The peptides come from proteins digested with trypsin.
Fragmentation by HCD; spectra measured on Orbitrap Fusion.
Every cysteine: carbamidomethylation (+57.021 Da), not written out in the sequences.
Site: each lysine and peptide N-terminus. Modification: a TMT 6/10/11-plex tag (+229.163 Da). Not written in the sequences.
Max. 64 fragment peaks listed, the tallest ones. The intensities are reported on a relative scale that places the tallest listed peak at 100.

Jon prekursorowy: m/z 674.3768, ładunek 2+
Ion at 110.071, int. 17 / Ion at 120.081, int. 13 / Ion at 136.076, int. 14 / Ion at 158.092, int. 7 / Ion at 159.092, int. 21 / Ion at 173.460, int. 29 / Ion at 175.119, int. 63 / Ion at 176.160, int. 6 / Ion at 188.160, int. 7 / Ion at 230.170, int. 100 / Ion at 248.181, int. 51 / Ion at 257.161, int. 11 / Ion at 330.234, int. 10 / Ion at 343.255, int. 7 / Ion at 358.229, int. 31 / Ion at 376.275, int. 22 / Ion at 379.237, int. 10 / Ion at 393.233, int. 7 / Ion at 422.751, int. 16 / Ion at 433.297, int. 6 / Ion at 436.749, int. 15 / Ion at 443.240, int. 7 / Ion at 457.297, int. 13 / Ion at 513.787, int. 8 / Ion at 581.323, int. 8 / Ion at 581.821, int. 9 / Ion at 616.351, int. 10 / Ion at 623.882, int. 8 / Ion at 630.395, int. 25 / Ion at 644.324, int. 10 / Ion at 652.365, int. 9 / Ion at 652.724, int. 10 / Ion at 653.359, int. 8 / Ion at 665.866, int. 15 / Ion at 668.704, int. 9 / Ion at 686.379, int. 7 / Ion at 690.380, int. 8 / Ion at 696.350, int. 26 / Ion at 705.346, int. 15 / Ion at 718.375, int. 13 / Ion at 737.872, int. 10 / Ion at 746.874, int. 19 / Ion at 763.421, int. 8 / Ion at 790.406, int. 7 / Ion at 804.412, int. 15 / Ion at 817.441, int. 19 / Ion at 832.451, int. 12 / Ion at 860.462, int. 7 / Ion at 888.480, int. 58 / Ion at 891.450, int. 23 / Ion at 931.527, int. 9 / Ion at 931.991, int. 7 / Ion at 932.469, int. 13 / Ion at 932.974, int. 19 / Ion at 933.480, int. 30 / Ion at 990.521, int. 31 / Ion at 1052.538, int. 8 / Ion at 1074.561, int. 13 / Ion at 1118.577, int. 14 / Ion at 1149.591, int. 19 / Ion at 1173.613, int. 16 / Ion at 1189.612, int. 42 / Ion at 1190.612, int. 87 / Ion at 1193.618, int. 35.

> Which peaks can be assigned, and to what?
y1 = 175.12; y6 = 790.41; y7 = 891.45; y8 = 990.52; b1 = 358.23; b2 = 457.30; b4 = 718.38; b5 = 817.44; b6 = 888.48; b7 = 1074.56; y1-NH3 = 158.09; y2-NH3 = 257.16; y3-NH3 = 443.24; a1 = 330.23; a4 = 690.38; p-NH3 2+ = 665.87; imm W = 159.09; whole tag = 230.17

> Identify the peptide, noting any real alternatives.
{"QVTCVAWVR": "firm, 99%"}